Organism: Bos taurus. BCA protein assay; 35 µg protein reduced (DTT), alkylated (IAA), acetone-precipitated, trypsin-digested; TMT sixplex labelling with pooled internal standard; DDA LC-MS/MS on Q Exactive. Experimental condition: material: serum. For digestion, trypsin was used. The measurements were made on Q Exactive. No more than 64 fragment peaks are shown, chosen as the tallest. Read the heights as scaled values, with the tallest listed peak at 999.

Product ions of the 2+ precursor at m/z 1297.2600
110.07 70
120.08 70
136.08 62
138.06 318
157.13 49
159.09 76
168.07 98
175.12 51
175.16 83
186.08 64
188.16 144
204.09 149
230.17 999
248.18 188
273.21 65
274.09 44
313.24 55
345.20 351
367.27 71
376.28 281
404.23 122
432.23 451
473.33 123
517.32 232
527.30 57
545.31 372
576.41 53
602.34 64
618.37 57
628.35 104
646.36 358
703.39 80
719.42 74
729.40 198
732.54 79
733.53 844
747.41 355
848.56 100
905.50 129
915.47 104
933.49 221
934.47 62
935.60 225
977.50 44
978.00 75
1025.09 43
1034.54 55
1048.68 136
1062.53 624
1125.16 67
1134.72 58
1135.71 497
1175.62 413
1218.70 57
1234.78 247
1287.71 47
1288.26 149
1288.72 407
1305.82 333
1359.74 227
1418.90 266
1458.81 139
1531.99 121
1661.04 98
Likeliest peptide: [TMT6plex]-DSITTWEILAVSLSDK[TMT6plex]K[TMT6plex]
Assignment confidence: almost certain
Other contenders: n/a
PTMs: a TMT 6/10/11-plex tag on the N-terminus, a TMT 6/10/11-plex tag on K16 and a TMT 6/10/11-plex tag on K17
Chemical formula: C109[13C]12H200N23[15N]3O35
Error: +2.8 ppm
Species: Bos taurus
Neutral mass: 2592.505 Da
Interpreted peaks: 376.28 [y1], 733.53 [y2], 848.56 [y3], 935.60 [y4], 1048.68 [y5], 1135.71 [y6], 1234.78 [y7], 1305.82 [y8], 1418.90 [y9], 1531.99 [y10], 1661.04 [y11], 1125.16 [y16²⁺], 345.20 [b1], 432.23 [b2], 545.31 [b3], 646.36 [b4], 747.41 [b5], 933.49 [b6], 1062.53 [b7], 1175.62 [b8], 1359.74 [b10], 1458.81 [b11], 527.30 [b3-H2O], 628.35 [b4-H2O], 729.40 [b5-H2O], 915.47 [b6-H2O], 404.23 [a2], 517.32 [a3], 618.37 [a4], 719.42 [a5], 905.50 [a6], 1034.54 [a7], 1288.26 [parent-H2O²⁺], 159.09 [imm W], 230.17 [cleaved tag]